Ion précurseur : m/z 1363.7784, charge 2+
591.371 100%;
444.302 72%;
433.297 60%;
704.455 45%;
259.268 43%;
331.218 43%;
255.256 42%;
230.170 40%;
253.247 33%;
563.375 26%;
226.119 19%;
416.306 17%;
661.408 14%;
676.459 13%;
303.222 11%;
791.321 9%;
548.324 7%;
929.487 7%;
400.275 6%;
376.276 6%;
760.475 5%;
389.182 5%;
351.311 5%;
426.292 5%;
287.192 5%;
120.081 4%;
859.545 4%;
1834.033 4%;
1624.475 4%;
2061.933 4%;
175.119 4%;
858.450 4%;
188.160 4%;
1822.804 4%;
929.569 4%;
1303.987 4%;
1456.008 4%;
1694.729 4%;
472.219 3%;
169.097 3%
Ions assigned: y1 +K(tmt) 376.276, y2 +G 433.297, y3 +S(fo) 548.324, y4 +L 661.408, y5 +V 760.475, y6 +V 859.545, b1 +(tmt)-T 331.218, b2 +L 444.302, b3 +F 591.371, b4 +L 704.455, b6 +PQ 929.569, b2-H2O 426.292, a1 303.222, a2 416.306, a3 563.375, a4 676.459, int(PQ) 226.119, int(PQY) 389.182, immonium F 120.081, intact tag 230.170
Putative IDs:
  (tmt)-TLFLPQYTDADFILVVLS(fo)GK(tmt)	weak, 45%
  (tmt)-TIFLPQYTDADFILVVLS(fo)GK(tmt)	weak, 45%

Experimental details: Derived from Lathyrus oleraceus subsp. oleraceus. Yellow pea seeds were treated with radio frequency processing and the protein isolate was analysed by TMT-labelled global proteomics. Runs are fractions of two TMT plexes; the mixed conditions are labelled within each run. Sample conditions: material: seed protein isolate. The sample was digested using trypsin. Run on Q Exactive.